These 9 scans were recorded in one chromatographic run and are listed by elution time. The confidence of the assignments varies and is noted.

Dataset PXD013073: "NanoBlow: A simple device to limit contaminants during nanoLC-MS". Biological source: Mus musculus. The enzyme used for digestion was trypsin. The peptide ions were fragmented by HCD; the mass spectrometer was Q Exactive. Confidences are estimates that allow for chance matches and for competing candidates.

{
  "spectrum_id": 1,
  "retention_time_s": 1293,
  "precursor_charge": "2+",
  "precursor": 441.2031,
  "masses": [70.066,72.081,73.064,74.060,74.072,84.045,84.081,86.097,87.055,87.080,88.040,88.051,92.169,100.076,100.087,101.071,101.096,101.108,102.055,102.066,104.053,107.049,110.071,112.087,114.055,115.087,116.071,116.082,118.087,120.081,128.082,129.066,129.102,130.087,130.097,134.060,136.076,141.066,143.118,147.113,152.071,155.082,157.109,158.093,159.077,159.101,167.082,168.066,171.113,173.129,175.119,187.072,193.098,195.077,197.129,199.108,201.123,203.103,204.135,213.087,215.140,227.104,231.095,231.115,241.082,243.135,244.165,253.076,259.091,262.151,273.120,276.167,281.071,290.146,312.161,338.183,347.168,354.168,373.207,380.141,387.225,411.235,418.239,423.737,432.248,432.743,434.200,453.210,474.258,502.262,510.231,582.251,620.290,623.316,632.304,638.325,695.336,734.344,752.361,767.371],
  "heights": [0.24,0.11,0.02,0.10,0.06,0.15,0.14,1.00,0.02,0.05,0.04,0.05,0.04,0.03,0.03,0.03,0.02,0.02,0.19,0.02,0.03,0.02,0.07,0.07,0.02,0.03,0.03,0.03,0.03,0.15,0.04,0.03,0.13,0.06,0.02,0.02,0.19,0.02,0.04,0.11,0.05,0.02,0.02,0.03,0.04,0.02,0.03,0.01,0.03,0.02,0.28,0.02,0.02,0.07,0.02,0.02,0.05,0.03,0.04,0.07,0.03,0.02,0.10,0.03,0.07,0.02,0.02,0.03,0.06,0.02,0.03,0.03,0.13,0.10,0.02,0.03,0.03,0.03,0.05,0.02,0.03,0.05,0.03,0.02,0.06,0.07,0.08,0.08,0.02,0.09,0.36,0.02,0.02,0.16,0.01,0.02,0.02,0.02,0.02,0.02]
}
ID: EELGYDR (99%)
Precursor mass error: -1.1 ppm
Measured neutral mass: 880.392 Da
Identified fragments: 86.097 Imm-L/I, 510.231 y4, 175.119 y1, 102.055 a1, 136.076 Imm-Y, 623.316 y5, 84.045 Imm-E-18, 290.146 y2, 231.095 a2, 453.210 y3, 112.087 Imm-R-17, 241.082 b2-18, 259.091 b2, 88.040 Imm-D, 143.118 internal LG-28, 354.168 b3-18, 215.140 internal EL-28, 158.093 y1-17, 273.120 y2-17, 171.113 internal LG, 752.361 y6, 734.344 y6-18, 157.109 y1-18, 312.161 y5^2, 243.135 internal EL

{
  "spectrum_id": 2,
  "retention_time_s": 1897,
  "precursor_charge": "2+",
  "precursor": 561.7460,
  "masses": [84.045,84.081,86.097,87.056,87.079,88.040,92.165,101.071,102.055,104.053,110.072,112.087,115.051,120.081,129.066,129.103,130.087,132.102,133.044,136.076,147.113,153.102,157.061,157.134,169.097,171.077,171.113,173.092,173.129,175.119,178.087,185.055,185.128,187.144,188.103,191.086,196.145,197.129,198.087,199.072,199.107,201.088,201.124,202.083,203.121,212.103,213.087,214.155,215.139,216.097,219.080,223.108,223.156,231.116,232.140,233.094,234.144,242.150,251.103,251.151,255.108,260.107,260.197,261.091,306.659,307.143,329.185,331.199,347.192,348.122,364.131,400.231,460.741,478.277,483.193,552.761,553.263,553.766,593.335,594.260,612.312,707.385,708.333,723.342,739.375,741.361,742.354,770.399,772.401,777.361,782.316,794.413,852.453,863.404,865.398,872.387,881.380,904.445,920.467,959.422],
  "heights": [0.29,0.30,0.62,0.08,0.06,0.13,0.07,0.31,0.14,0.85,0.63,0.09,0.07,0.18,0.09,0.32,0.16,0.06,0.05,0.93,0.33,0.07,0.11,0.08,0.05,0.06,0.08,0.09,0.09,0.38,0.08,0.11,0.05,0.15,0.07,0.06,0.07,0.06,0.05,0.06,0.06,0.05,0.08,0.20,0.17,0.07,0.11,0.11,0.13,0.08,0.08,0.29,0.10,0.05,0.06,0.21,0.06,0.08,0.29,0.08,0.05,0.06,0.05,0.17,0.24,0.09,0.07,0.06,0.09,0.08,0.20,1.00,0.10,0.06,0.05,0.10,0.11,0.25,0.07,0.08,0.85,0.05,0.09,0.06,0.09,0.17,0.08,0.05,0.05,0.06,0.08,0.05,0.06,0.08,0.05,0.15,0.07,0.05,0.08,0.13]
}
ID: YSMEPDPAGR (99%)
Precursor mass error: -3.3 ppm
Species: Mus musculus
Measured neutral mass: 1121.477 Da
Identified fragments: 400.231 y4, 136.076 Imm-Y, 612.312 y6, 104.053 Imm-M, 175.119 y1, 223.108 a2, 251.103 b2, 84.045 Imm-E-18, 306.659 y6^2, 233.094 b2-18, 364.131 b3-18, 741.361 y7, 872.387 y8, 102.055 Imm-E, 959.422 y9, 88.040 Imm-D, 112.087 Imm-R-17, 348.122 internal SME, 232.140 y2, 723.342 y7-18

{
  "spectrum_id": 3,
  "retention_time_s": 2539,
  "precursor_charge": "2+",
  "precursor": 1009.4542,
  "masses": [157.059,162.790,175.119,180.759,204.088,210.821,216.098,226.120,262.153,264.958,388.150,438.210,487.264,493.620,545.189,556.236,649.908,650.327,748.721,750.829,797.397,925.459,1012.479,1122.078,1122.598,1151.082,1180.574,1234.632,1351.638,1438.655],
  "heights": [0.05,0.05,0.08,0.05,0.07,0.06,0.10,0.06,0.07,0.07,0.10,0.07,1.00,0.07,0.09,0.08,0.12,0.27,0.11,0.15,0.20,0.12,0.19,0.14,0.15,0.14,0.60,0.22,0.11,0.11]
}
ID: SGSSSSSSGNPASQFYPQSR (99%)
Precursor mass error: +8.2 ppm
Species: Mus musculus
Measured neutral mass: 2016.894 Da
Identified fragments: 487.264 y4, 1180.574 y10, 650.327 y5, 797.397 y6, 1012.479 y8, 925.459 y7, 1351.638 y12, 1438.655 y13, 216.098 internal SQ, 388.150 b5-18, 175.119 y1, 262.153 y2, 226.120 internal PQ

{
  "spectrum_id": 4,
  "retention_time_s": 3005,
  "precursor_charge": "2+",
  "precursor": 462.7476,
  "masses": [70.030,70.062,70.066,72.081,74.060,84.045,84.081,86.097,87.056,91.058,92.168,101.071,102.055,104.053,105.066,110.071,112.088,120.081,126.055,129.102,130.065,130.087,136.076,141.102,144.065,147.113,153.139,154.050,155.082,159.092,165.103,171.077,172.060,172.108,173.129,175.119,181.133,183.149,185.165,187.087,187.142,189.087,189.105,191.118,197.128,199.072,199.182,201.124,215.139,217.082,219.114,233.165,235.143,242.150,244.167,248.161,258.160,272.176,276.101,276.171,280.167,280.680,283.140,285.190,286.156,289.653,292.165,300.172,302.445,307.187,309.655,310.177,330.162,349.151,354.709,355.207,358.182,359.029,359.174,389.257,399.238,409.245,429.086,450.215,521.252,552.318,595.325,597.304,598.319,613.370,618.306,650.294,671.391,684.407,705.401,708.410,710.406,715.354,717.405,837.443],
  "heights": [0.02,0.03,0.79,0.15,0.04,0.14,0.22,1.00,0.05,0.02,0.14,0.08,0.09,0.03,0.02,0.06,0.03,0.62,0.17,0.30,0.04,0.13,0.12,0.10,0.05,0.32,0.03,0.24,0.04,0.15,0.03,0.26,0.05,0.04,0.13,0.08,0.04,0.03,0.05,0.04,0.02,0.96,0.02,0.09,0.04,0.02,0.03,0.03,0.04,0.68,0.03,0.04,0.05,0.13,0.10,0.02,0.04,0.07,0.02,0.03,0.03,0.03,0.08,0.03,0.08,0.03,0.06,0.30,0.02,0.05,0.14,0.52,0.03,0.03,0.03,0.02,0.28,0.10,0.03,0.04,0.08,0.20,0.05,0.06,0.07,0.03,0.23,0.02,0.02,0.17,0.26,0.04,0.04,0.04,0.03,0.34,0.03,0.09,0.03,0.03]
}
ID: SELWVYK (99%)
Precursor mass error: +5.8 ppm
Species: Mus musculus
Measured neutral mass: 923.481 Da
Identified fragments: 86.097 Imm-L/I, 189.087 a2, 217.082 b2, 310.177 y2, 708.410 y5, 147.113 y1, 300.172 internal LW, 129.102 y1-18, 595.325 y4, 84.081 Imm-K-17, 409.245 y3, 72.081 Imm-V, 159.092 Imm-W, 84.045 Imm-E-18, 130.087 y1-17, 136.076 Imm-Y, 102.055 Imm-E, 399.238 internal LWV, 286.156 internal WV, 272.176 internal LW-28, 292.165 y2-18, 258.160 internal WV-28, 837.443 y6, 330.162 b3, 354.709 y5^2, 289.653 y4-17^2, 199.072 b2-18, 597.304 b5-18
Probable co-eluting peptide: FKLPGQPPASMGR [z=3] - 175.119 y1, 276.171 b2, 389.257 b3, 450.215 y4, 521.252 y5, 618.306 y6, 671.391 b6, 715.354 y7

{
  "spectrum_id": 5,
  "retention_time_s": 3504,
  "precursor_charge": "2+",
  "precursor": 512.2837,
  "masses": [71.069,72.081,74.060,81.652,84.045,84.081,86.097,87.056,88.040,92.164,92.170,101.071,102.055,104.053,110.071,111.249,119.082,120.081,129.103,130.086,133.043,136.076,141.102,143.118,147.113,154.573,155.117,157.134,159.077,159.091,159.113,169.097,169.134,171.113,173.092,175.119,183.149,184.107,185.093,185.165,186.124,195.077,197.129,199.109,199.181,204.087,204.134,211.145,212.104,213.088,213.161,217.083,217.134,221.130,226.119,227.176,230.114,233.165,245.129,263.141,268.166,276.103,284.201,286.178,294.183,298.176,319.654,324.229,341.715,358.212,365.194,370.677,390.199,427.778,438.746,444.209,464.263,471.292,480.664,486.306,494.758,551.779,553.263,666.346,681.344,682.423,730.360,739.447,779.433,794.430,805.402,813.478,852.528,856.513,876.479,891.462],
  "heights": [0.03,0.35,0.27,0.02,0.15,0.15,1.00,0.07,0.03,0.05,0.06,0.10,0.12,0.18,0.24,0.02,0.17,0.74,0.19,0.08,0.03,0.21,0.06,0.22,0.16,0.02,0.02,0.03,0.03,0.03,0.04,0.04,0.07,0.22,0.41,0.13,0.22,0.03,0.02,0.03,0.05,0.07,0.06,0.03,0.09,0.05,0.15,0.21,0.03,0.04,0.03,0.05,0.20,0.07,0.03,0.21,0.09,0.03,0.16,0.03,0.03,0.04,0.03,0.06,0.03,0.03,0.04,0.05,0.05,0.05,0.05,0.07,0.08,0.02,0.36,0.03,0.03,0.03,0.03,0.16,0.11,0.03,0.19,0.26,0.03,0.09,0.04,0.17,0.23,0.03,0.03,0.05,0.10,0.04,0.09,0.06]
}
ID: FPLIYGEGK (99%)
Precursor mass error: +8.9 ppm
Species: Mus musculus
Measured neutral mass: 1022.553 Da
Identified fragments: 86.097 Imm-L/I, 120.081 Imm-F, 438.746 y8^2, 666.346 y6, 779.433 y7, 136.076 Imm-Y, 217.134 a2, 129.103 y1-18, 553.263 y5, 147.113 y1, 245.129 b2, 84.045 Imm-E-18, 204.134 y2, 84.081 Imm-K-17, 102.055 Imm-E, 876.479 y8, 130.086 y1-17, 390.199 y4, 358.212 b3, 324.229 internal PLI, 186.124 y2-18, 471.292 b4

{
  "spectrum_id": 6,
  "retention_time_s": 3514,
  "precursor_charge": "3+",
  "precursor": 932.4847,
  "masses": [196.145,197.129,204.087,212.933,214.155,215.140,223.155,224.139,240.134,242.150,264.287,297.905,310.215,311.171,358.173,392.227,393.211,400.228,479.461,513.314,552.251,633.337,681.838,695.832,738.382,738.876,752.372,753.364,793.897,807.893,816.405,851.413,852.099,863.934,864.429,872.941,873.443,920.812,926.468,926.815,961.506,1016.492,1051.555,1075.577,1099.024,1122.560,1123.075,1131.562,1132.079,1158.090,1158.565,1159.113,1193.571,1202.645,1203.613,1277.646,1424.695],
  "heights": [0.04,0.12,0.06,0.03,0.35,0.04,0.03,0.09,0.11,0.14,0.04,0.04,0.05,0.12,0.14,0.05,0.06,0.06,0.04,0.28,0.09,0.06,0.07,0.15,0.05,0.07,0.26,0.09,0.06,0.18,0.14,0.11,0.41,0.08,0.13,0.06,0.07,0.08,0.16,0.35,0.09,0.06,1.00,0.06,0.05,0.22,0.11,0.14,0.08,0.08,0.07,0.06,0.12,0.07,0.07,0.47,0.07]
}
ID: QLPAAAPDKTEVTGDHIPTPQDLPQR (90%)
Precursor mass error: +2.6 ppm
Species: Mus musculus
Measured neutral mass: 2794.432 Da
Identified fragments: 1051.555 y9, 1277.646 y24^2, 852.099 y24^3, 214.155 a2, 926.815 parent-17^3, 513.314 y4, 1122.560 b11, 807.893 b16-17^2, 926.468 parent-18^3, 242.150 b2, 816.405 b16^2, 864.429 b17-17^2, 311.171 internal PAAA, 240.134 internal PAA, 224.139 b2-18, 1158.090 y21^2, 863.934 b17-18^2, 873.443 b17^2 13C, 681.838 b14-17^2, 738.876 b15-18^2, 1203.613 b12-18, 872.941 b17^2, 393.211 b4-17, 400.228 y3, 738.382 y6-18, 392.227 b4-18

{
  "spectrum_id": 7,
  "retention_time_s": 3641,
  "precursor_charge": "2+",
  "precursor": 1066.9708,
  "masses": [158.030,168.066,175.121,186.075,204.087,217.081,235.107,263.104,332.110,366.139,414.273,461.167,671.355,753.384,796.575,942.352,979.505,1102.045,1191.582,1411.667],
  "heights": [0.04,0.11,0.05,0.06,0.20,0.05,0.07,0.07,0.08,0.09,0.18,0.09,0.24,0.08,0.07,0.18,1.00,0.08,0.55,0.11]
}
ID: DFSEDQGYPDPPNPC[Carbamidomethyl]PLGK (90%)
Precursor mass error: +5.3 ppm
Species: Mus musculus
Measured neutral mass: 2131.927 Da
Identified fragments: 979.505 y9, 1191.582 y11, 671.355 y6, 414.273 y4, 942.352 b8, 1411.667 y13, 461.167 b4-18, 332.110 internal SED, 235.107 a2, 263.104 b2, 217.081 internal SE

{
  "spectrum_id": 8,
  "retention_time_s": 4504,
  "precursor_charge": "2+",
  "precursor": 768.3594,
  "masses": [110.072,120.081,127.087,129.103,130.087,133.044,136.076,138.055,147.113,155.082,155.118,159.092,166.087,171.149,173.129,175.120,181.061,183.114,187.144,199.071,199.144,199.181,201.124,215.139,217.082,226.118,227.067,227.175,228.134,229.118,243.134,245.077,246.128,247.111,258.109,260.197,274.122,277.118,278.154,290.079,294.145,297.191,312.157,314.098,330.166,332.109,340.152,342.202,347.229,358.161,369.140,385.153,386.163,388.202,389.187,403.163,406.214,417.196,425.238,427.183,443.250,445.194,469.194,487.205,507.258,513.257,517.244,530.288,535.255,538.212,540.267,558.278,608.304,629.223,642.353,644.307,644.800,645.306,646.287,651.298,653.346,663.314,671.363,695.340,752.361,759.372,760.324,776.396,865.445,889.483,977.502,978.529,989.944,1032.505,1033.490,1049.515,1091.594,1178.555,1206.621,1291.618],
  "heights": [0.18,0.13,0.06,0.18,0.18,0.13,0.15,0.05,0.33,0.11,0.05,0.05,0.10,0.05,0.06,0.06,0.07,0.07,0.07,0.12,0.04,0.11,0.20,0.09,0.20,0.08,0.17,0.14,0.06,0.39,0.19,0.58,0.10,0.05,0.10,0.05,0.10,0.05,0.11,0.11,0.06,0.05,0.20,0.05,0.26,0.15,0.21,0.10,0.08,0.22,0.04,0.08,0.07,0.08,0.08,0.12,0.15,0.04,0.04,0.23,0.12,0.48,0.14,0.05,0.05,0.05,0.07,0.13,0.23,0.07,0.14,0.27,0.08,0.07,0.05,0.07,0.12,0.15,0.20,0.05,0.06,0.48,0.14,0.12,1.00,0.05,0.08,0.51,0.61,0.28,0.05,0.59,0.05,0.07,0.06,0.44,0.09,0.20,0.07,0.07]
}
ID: EDLEC[Carbamidomethyl]LIQEQMK (99%)
Precursor mass error: +2.3 ppm
Species: Mus musculus
Measured neutral mass: 1534.704 Da
Identified fragments: 245.077 b2, 776.396 y6, 663.314 y5, 1049.515 y8, 147.113 y1, 889.483 y7, 330.166 a3, 535.255 y4, 358.161 b3, 340.152 b3-18, 1178.555 y9, 217.082 a2, 646.287 y5-17, 130.087 y1-17, 129.103 y1-18, 227.067 b2-18, 406.214 y3, 645.306 y5-18, 469.194 b4-18, 133.044 Imm-C(cam), 403.163 internal LEC[Carbamidomethyl], 278.154 y2, 760.324 b6, 385.153 internal LEC[Carbamidomethyl]-18, 388.202 y3-18, 389.187 y3-17, 517.244 y4-18, 629.223 b5-18, 487.205 b4, 759.372 y6-17
Probable co-eluting peptide: LDTDILLGSTC[Carbamidomethyl]SLK [z=2] - 229.118 b2, 260.197 y2, 347.229 y3, 445.194 b4, 507.258 y4, 558.278 b5, 608.304 y5, 671.363 b6, 695.340 y6, 752.361 y7, 865.445 y8, 978.529 y9

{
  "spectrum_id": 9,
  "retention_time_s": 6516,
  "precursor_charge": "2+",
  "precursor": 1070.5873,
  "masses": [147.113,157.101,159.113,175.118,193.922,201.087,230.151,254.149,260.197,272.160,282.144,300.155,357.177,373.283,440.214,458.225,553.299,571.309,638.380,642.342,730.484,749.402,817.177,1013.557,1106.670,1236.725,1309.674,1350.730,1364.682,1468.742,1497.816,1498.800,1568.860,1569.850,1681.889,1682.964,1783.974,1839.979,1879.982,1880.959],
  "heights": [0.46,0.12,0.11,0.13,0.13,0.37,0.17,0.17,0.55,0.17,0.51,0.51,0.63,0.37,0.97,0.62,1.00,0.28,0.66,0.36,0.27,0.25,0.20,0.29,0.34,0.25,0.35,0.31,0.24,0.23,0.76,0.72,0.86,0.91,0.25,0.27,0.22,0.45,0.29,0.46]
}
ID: NIETLKAELFEYTQSILK (70%); NIETKLAELFEYTQSILK (5%); anything else (25%)
Measured neutral mass: 2139.160 Da
Identified fragments (best match): 553.299 b5-18, 440.214 b4-18, 1569.850 y13, 357.177 b3, 458.225 b4, 260.197 y2, 147.113 y1, 1880.959 b16, 201.087 internal AE, 373.283 y3, 1013.557 y17^2, 571.309 b5, 1783.974 y15